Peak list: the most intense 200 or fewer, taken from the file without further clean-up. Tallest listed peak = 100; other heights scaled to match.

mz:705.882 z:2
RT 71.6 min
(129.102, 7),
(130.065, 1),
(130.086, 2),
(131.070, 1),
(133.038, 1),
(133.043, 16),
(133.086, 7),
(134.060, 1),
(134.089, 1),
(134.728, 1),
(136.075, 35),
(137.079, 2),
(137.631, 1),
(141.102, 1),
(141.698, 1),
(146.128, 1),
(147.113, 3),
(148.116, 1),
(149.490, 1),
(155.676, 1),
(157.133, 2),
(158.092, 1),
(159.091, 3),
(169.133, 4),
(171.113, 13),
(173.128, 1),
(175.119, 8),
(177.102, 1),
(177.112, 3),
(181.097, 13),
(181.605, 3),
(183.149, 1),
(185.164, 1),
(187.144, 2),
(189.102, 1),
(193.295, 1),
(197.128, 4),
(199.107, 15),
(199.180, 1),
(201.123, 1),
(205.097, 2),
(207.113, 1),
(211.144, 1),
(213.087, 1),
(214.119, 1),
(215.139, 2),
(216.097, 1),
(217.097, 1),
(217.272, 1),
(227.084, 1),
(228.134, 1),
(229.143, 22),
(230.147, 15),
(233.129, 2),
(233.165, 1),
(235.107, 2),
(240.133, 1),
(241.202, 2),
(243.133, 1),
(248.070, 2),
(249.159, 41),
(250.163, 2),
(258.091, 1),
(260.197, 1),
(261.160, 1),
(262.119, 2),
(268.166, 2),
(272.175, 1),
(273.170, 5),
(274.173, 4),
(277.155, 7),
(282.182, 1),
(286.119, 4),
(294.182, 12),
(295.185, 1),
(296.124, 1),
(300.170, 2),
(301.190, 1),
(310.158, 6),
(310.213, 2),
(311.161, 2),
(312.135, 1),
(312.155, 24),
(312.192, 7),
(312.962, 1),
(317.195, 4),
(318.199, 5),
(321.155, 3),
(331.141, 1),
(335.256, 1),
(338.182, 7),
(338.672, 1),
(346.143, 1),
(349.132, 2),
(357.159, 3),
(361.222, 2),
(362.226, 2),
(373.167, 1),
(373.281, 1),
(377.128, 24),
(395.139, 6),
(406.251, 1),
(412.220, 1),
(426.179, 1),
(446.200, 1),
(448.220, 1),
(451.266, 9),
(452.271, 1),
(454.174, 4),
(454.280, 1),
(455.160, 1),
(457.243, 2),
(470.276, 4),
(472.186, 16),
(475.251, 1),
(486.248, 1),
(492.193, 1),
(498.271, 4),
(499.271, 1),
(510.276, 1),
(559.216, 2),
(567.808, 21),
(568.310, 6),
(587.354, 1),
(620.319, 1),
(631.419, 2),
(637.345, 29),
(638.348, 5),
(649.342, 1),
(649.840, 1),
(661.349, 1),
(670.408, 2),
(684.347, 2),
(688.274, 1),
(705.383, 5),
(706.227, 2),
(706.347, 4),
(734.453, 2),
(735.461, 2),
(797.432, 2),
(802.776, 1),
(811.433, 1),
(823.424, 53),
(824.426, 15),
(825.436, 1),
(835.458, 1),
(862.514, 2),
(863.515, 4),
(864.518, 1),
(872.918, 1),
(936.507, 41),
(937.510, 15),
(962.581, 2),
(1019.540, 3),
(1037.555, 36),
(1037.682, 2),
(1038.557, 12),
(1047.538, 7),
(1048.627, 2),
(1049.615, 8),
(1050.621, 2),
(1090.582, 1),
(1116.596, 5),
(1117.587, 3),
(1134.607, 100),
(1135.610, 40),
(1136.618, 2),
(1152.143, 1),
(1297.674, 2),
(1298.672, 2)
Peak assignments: 1134.607 is y8, 823.424 is y5, 249.159 is a2, 936.507 is y6, 1135.610 is y8 isotope, 1037.555 is y7, 136.075 is imm(Y), 637.345 is y4, 567.808 is y8^2, 824.426 is y5 isotope, 199.107 is int. PT, 937.510 is y6 isotope, 171.113 is int. PT-28, 181.097 is int. PT-18, 1038.557 is y7 isotope, 294.182 is int. PTL-18, 451.266 is y3, 175.119 is y1, 312.192 is int. PTL, 277.155 is b2, 338.182 is y2, 568.310 is y8^2 isotope, 638.348 is y4 isotope, 1116.596 is y8-18, 498.271 is int. PTLW, 197.128 is int. TL-18, 1019.540 is y7-18, 159.091 is imm(W), 321.155 is y2-17, 300.170 is int. LW, 684.347 is int. PTLWW, 1297.674 is y9, 215.139 is int. TL, 137.079 is imm(Y) isotope, 1298.672 is y9 isotope, 457.243 is b4-18, 250.163 is a2 isotope, 187.144 is int. TL-28, 1136.618 is y8 2nd isotope, 797.432 is int. PTLWWL, 486.248 is int. LWW, 373.167 is int. WW, 620.319 is y4-17, 475.251 is b4, 649.342 is y9^2, 158.092 is y1-17, 295.185 is int. PTL-18 isotope, 499.271 is int. PTLW isotope, 412.220 is y5^2, 649.840 is y9^2 isotope, 452.271 is y3 isotope, 825.436 is y5 2nd isotope, 510.276 is y7-18^2, 272.175 is int. LW-28
Best match: IYPTLWWLYR 99%
Modified residues: none | Calculated mass: 1409.7496 Da | Cleavages seen: 9 of 9 | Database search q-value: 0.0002 | Taxon: Drosophila melanogaster | Measured neutral mass: 1409.749 Da
Looks chimeric with: GFGVSVQGIIIYR (2+, m/z 704.90): 205.097 is b2, 262.119 is b3, 448.220 is b5, 734.453 is y6, 862.514 is y7

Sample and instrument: The analysed material came from Drosophila melanogaster. TurboID proximity labeling in Drosophila ovaries was used to map the proximal proteome of the piRNA biogenesis endoribonuclease Zucchini (Zuc). Biotinylated peptides from ovaries expressing Zuc-TurboID were compared with a control TurboID construct, here a nuclear export signal (NES) TurboID. Sample conditions: material: ovary; extract: streptavidin-enriched biotinylated peptides. Enzyme used for proteolysis: trypsin. Peptides were fragmented with HCD and the spectra were recorded on Orbitrap Eclipse.